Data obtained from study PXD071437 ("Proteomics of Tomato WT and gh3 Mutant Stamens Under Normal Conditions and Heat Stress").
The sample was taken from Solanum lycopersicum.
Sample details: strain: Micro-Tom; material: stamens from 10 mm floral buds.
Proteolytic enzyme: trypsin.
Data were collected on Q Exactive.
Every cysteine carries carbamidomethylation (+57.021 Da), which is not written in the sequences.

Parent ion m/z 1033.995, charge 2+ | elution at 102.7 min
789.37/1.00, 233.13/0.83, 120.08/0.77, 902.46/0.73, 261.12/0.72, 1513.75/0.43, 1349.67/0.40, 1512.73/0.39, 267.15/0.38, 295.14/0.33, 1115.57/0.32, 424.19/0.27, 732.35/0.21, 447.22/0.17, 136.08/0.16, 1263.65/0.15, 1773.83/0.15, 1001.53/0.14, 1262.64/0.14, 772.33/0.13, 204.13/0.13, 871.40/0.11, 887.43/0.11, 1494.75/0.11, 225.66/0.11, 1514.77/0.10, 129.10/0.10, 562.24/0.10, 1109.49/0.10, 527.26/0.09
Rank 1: FFPYYSFNVLGGLDNEGK (almost certain)
PTMs: none; Elemental formula: C99H135N21O28; Share of listed intensity explained: 85%; Bonds covered: 12 of 17; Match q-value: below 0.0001; Protein: Proteasome subunit beta (LOC101266585, K4BB06); Position in protein: 107-124; Precursor neutral mass: 2065.975 Da
Peak identities: y2 = 204.13, y4 = 447.22, y5 = 562.24, y7 = 732.35, y8 = 789.37, y9 = 902.46, y10 = 1001.53, y11 = 1115.57, y12 = 1262.64, y13 = 1349.67, y14 = 1512.73, b2 = 295.14, y1-H2O = 129.10, a2 = 267.15, int. PY-CO = 233.13, int. PY = 261.12, int. PYY = 424.19, int. PYYSFN = 772.33, Imm-F = 120.08, Imm-Y = 136.08, y12+i = 1263.65